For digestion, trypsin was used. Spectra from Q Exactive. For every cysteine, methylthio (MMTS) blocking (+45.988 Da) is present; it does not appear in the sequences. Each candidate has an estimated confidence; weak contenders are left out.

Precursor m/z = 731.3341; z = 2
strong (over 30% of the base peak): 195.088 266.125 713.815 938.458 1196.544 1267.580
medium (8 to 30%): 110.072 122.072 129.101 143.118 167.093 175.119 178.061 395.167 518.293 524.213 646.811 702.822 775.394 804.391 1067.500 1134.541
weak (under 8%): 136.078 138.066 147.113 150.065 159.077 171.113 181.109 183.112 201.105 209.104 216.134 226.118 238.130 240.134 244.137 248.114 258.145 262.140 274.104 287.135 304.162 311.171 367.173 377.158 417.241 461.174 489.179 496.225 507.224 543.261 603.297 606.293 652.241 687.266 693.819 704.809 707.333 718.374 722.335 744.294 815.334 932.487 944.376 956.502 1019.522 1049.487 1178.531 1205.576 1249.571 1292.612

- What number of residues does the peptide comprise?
  13 residues.

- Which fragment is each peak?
  110.072 is H immonium; 167.093 is a2; 175.119 is y1; 181.109 is int. HA-CO; 195.088 is b2; 209.104 is int. HA; 238.130 is a3; 248.114 is b3-H2O; 266.125 is b3; 287.135 is y2-NH3; 304.162 is y2; 367.173 is a4; 377.158 is b4-H2O; 395.167 is b4; 417.241 is y3; 518.293 is y4; 524.213 is b5; 693.819 is y12-H2O²⁺; 702.822 is y12²⁺; 718.374 is y6; 722.335 is precursor-H2O²⁺; 744.294 is b7; 775.394 is y7; 815.334 is b8; 938.458 is y8; 944.376 is b9; 1049.487 is y9-H2O; 1067.500 is y9; 1178.531 is y10-H2O; 1196.544 is y10; 1249.571 is y11-H2O; 1267.580 is y11

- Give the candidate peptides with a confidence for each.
  GHAEEYGAETLER (0.99)

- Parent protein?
  Hemoglobin subunit alpha-A (HBAA, P01994), residues 20 to 32; the same sequence is also encoded elsewhere (other genes: 1).

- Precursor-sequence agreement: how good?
  The m/z should be 731.3339 in theory, so the error is +0.3 ppm.

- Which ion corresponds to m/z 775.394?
  Peak m/z 775.394 -> y7: the last 7 residues (GAETLER), charge 1+.

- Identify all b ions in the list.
  b2, b3, b4, b5, b7, b8 and b9.